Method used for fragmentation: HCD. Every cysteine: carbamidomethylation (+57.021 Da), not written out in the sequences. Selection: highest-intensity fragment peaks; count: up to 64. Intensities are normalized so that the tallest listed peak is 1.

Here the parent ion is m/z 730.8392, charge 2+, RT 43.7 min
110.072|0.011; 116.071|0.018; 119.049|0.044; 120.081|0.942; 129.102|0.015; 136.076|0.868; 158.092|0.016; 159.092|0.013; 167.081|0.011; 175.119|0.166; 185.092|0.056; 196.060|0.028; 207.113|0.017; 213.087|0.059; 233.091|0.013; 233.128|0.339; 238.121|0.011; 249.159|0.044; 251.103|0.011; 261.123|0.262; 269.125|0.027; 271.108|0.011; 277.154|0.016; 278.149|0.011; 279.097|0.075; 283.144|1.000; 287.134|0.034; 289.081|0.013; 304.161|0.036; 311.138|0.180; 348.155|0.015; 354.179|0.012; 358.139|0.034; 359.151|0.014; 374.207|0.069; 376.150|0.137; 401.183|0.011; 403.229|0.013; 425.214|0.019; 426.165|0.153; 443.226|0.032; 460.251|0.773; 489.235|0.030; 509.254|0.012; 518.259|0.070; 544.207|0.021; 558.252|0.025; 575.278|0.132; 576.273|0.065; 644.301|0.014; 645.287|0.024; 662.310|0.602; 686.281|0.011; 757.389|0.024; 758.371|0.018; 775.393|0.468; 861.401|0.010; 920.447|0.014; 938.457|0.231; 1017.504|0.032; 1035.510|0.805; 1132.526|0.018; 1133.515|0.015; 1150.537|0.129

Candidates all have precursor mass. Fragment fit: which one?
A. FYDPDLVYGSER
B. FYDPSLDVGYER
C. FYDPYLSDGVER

Answer: C

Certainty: 99%
Peak labels:
imm(F) 120.08
imm(Y) 136.08
y1-NH3 158.09
y1 175.12
internal DP-CO 185.09
internal DP 213.09
internal PY-CO 233.13
internal YL-CO 249.16
internal YD-CO 251.10
internal PY 261.12
internal YL 277.15
internal YD 279.10
a2 283.14
y2-NH3 287.13
y2 304.16
b2 311.14
internal PYL 374.21
internal YDP 376.15
y3 403.23
b3 426.17
y4-NH3 443.23
y4 460.25
internal DPYL 489.24
y9-H2O^2 509.25
y9^2 518.26
y5-NH3 558.25
y5 575.28
y6-H2O 644.30
y6-NH3 645.29
y6 662.31
b5 686.28
y7-H2O 757.39
y7-NH3 758.37
y7 775.39
y8-H2O 920.45
y8 938.46
y9-H2O 1017.50
y9 1035.51
y10-H2O 1132.53
y10-NH3 1133.52
y10 1150.54